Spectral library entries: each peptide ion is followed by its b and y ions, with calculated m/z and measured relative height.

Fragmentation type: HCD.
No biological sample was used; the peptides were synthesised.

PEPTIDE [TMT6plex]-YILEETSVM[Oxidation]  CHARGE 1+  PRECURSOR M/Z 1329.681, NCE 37
166.053 -> I=4 "y1"
265.122 -> I=2 "y2"
393.234 -> I=100 "b1"
506.318 -> I=88 "b2"
619.402 -> I=57 "b3"
748.444 -> I=71 "b4"
877.487 -> I=52 "b5"
978.535 -> I=27 "b6"
1065.567 -> I=13 "b7"
1164.635 -> I=2 "b8"

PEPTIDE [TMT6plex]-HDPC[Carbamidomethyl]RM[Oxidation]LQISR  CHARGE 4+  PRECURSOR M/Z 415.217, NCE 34
175.119 -> I=24 "y1"
184.118 -> I=94 "b1^2"
188.121 -> I=2 "y3^2"
241.632 -> I=83 "b2^2"
262.151 -> I=44 "y2"
290.158 -> I=7 "b3^2"
299.152 -> I=12 "b5^3"
348.164 -> I=16 "b6^3"
367.229 -> I=100 "b1"
375.235 -> I=69 "y3"
385.858 -> I=5 "b7^3"
392.871 -> I=31 "y9^3"
428.544 -> I=4 "b8^3"
431.213 -> I=1 "y10^3"
448.224 -> I=9 "b5^2"
460.261 -> I=7 "y7^2"
482.256 -> I=71 "b2"
503.294 -> I=19 "y4"
521.742 -> I=10 "b6^2"
540.276 -> I=14 "y8^2"
578.284 -> I=8 "b7^2"
588.802 -> I=27 "y9^2"
616.378 -> I=3 "y5"
642.313 -> I=3 "b8^2"
646.316 -> I=2 "y10^2"

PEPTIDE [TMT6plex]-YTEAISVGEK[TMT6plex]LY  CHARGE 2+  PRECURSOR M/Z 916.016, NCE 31
393.234 -> I=43 "b1"
494.281 -> I=21 "b2"
623.324 -> I=51 "b3"
652.423 -> I=31 "y3"
694.361 -> I=67 "b4"
768.937 -> I=93 "b10^2"
781.466 -> I=10 "y4"
807.445 -> I=63 "b5"
825.479 -> I=100 "b11^2"
838.487 -> I=70 "y5"
894.477 -> I=48 "b6"
937.556 -> I=27 "y6"
993.545 -> I=19 "b7"
1024.588 -> I=76 "y7"
1050.567 -> I=10 "b8"
1137.672 -> I=27 "y8"
1179.609 -> I=18 "b9"
1208.709 -> I=30 "y9"
1337.751 -> I=15 "y10"
1438.799 -> I=34 "y11"

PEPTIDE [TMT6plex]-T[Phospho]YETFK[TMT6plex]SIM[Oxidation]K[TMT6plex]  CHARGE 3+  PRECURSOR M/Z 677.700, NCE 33
376.276 -> I=43 "y1"
411.184 -> I=100 "b1"
523.311 -> I=25 "y2"
540.846 -> I=22 "y5^2"
574.248 -> I=7 "b2"
614.380 -> I=31 "y6^2"
636.395 -> I=20 "y3"
654.836 -> I=50 "b6^2"
664.904 -> I=53 "y7^2"
698.352 -> I=11 "b7^2"
703.290 -> I=22 "b3"
723.427 -> I=22 "y4"
729.426 -> I=20 "y8^2"
754.894 -> I=15 "b8^2"
810.957 -> I=58 "y9^2"
828.411 -> I=5 "b9^2"

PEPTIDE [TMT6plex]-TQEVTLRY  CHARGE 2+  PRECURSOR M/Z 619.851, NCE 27
182.081 -> I=8 "y1"
331.218 -> I=17 "b1"
338.182 -> I=6 "y2"
459.276 -> I=8 "b2"
529.314 -> I=100 "b7^2"
552.314 -> I=7 "y4"
588.319 -> I=49 "b3"
651.382 -> I=41 "y5"
687.387 -> I=43 "b4"
780.425 -> I=9 "y6"
788.435 -> I=60 "b5"
901.519 -> I=29 "b6"
908.484 -> I=37 "y7"

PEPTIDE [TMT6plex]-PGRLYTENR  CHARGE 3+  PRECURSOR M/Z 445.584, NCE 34
175.119 -> I=81 "y1"
270.676 -> I=43 "b3^2"
289.162 -> I=81 "y2"
327.223 -> I=5 "b1"
384.244 -> I=10 "b2"
408.750 -> I=10 "b5^2"
418.204 -> I=24 "y3"
459.274 -> I=24 "b6^2"
519.252 -> I=48 "y4"
523.795 -> I=100 "b7^2"
580.817 -> I=67 "b8^2"
682.315 -> I=33 "y5"
795.400 -> I=19 "y6"

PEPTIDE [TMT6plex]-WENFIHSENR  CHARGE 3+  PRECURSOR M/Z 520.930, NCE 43
175.119 -> I=24 "y1"
289.162 -> I=31 "y2"
321.651 -> I=13 "y5^2"
416.250 -> I=27 "b1"
418.204 -> I=9 "y3"
505.237 -> I=51 "y4"
545.292 -> I=57 "b2"
642.295 -> I=48 "y5"
659.335 -> I=100 "b3"
755.379 -> I=7 "y6"
806.403 -> I=26 "b4"
902.448 -> I=3 "y7"
919.488 -> I=5 "b5"

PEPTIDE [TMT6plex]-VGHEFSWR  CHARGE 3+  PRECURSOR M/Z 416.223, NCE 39
175.119 -> I=26 "y1"
262.163 -> I=22 "b3^2"
326.684 -> I=8 "b4^2"
329.239 -> I=23 "b1"
361.198 -> I=8 "y2"
386.260 -> I=100 "b2"
400.219 -> I=1 "b5^2"
431.204 -> I=6 "y6^2"
448.230 -> I=26 "y3"
523.319 -> I=23 "b3"
595.299 -> I=30 "y4"
652.362 -> I=3 "b4"
724.341 -> I=16 "y5"
918.422 -> I=1 "y7"

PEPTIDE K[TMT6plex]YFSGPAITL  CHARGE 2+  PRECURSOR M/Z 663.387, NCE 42
132.102 -> I=12 "y1"
233.150 -> I=44 "y2"
455.255 -> I=6 "b6^2"
490.774 -> I=2 "b7^2"
521.328 -> I=63 "b2"
668.397 -> I=31 "b3"
755.429 -> I=27 "b4"
812.450 -> I=100 "b5"
909.503 -> I=6 "b6"
980.540 -> I=25 "b7"